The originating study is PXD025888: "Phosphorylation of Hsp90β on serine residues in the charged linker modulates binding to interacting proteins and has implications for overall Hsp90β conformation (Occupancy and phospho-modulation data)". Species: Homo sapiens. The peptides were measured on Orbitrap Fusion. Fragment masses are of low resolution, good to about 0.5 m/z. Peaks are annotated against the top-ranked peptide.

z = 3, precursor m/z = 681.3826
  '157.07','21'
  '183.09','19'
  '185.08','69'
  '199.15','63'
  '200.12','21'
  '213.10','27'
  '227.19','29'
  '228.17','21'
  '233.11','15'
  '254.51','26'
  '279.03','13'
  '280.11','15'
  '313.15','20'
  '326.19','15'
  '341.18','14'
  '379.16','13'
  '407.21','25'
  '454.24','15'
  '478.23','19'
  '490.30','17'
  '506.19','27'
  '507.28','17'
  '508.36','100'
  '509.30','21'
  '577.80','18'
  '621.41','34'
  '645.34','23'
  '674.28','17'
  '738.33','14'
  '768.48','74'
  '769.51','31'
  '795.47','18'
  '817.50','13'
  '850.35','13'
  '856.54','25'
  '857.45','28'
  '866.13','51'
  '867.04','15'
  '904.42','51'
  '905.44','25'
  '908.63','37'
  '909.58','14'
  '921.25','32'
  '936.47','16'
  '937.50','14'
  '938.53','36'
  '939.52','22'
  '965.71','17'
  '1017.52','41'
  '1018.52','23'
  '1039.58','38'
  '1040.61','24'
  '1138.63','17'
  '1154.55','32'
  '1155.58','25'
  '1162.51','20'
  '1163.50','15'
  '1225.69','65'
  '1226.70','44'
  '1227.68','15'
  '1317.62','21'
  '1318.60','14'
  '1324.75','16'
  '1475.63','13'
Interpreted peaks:
* 185.08 = y1
* 199.15 = a2
* 227.19 = b2
* 280.11 = y2-18 or y4^2+
* 313.15 = a4
* 341.18 = b4
* 454.24 = b5
* 577.80 = y10^2+
* 645.34 = y5
* 738.33 = y13^2+
* 817.50 = y7
* 904.42 = y8
* 905.44 = y8 iso1
* 908.63 = y17^2+
* 1017.52 = y9
* 1018.52 = y9 iso1
* 1138.63 = b11
* 1154.55 = y10
* 1155.58 = y10 iso1
* 1225.69 = b12
* 1226.70 = b12 iso1
* 1317.62 = y11
* 1318.60 = y11 iso1
* 1475.63 = y13
Proposed peptides:
1. ILGGLLSAYHLSGDSLFLR[+10.0083] - 0.99
Mods: a heavy SILAC label on R19
Error: +1.2 ppm
Intensity explained: 41%
Protein: Endoplasmic reticulum mannosyl-oligosaccharide 1,2-alpha-mannosidase (MAN1B1, Q9UKM7)
Position in protein: 335-353
Neutral mass: 2041.126 Da
Order not fixed by the main ion series: S7-A8, G13-D14, S15-L18